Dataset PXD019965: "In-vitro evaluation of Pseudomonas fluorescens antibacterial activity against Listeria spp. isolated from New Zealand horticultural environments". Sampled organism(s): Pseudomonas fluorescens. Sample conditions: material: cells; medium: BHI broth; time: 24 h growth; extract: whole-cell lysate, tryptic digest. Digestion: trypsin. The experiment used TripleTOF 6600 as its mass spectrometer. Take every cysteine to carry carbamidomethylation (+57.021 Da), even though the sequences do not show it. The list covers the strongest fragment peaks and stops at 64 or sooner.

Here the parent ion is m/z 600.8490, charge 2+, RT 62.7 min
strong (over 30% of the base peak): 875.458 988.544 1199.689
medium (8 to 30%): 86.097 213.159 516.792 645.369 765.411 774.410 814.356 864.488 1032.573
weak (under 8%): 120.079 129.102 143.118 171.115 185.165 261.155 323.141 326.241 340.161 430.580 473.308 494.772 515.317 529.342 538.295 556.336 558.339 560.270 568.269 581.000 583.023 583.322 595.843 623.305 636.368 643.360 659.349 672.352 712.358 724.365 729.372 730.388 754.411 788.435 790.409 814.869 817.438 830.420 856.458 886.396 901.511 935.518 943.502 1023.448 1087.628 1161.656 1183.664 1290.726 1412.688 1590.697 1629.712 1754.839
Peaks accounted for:
| m/z | ion |
|---|---|
| 558.34 | y5 |
| 645.37 | y6 |
| 774.41 | y7 |
| 875.46 | y8 |
| 988.54 | y9 |
| 494.77 | y9(2+) |
| 1087.63 | y10 |
| 213.16 | b2 |
| 326.24 | b3 |
| 556.34 | b5 |
| 643.36 | b6 |
| 185.17 | a2 |
| 86.10 | imm. L/I |
ID: LVITESGIVNR (0.70); or LVITESGVLNR (0.30)